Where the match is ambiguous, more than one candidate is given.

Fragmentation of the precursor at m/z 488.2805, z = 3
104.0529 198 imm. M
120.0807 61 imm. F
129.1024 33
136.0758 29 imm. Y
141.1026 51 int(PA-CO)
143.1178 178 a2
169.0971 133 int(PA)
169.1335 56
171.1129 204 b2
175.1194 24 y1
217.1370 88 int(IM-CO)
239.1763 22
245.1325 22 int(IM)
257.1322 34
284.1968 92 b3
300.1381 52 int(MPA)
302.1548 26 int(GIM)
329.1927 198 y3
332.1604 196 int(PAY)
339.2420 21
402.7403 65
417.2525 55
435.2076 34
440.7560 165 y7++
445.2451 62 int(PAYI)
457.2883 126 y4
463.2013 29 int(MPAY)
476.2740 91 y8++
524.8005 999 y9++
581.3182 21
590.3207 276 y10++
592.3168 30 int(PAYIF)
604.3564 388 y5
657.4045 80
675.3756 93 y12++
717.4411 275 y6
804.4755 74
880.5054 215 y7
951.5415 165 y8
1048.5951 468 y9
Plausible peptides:
  IGIMPAYIFKPGR, very strong
PTMs: none
Molecular formula: C70H111N17O15S
Protein match: Succinate--CoA ligase [ADP-forming] subunit alpha (sucD, B2UMH4)
Protein positions: 137-149
Stretches of unproven order: P11-G12

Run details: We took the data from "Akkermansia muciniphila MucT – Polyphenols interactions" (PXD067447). organism=Akkermansia muciniphila ATCC BAA-835. Sample details: strain: MucT (ATCC BAA-835); material: cells; medium: basal medium; treatment: vehicle control; time: 12 h. For digestion, trypsin was used. Spectra were recorded on Orbitrap Exploris 480 using HCD fragmentation.